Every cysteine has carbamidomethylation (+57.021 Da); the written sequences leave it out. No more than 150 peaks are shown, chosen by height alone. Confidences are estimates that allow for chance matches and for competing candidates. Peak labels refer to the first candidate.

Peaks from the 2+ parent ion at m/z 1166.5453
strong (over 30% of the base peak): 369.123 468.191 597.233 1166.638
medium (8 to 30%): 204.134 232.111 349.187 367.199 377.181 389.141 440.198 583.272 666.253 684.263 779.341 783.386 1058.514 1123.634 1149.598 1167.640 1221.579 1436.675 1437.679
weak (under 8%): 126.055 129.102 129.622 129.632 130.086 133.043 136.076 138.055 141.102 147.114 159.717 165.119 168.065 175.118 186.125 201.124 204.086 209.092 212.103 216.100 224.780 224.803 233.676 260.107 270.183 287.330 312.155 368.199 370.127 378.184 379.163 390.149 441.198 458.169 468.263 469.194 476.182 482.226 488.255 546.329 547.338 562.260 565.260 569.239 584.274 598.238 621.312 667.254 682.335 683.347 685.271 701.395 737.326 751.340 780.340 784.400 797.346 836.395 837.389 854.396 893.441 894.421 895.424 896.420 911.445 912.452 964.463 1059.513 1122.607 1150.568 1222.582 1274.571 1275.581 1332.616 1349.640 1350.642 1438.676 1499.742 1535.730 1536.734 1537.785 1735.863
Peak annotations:
  147.114 y1 +K
  204.134 y2 +G
  367.199 y3 +Y
  482.226 y4 +D
  583.272 y5 +T
  682.335 y6 +V
  783.386 y7 +T
  911.445 y8 +Q
  1058.514 y9 +F
  1221.579 y10 +Y
  1349.640 y11 +Q
  1436.675 y12 +S
  1535.730 y13 +V
  1735.863 y15 +SL
  209.092 b2 +(pyro)-EP
  369.123 b3 +C
  468.191 b4 +V
  597.233 b5 +E
  684.263 b6 +S
  797.346 b7 +L
  896.420 b8 +V
  1274.571 b11 +SQY
  129.102 y1-H2O
  130.086 y1-NH3
  186.125 y2-H2O
  349.187 y3-H2O
  565.260 y5-H2O
  893.441 y8-H2O
  894.421 y8-NH3
  1332.616 y11-NH3
  666.253 b6-H2O
  779.341 b7-H2O
  440.198 a4
  569.239 a5
  201.124 int. SL
  216.100 int. SQ
  232.111 int. CV-CO
  260.107 int. CV
  377.181 int. FQT
  379.163 int. SQY
  476.182 int. CVES
  133.043 C(cam) immonium
  136.076 Y immonium
  368.199 y3 iso1
  370.127 b3 iso1
  378.184 int. FQT iso1
  441.198 a4 iso1
  469.194 b4 iso1
  584.274 y5 iso1
  598.238 b5 iso1
  667.254 b6-H2O iso1
  685.271 b6 iso1
  780.340 b7-H2O iso1
  895.424 y8-NH3 iso1
  912.452 y8 iso1
  1059.513 y9 iso1
  1222.582 y10 iso1
  1275.581 b11 iso1
  1350.642 y11 iso1
  1437.679 y12 iso1
  1438.676 y12 iso2
  1536.734 y13 iso1
Top hit: (pyro)-EPCVESLVSQYFQTVTDYGK
Confidence: favoured
Neutral mass: 2331.076 Da

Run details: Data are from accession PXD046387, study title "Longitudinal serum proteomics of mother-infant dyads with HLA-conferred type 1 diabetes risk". The sample was prepared from Homo sapiens. The sample: material: serum; clinical group: HLA-conferred type 1 diabetes risk. The digestion used trypsin. The instrument was Q Exactive HF, and the fragmentation method was HCD.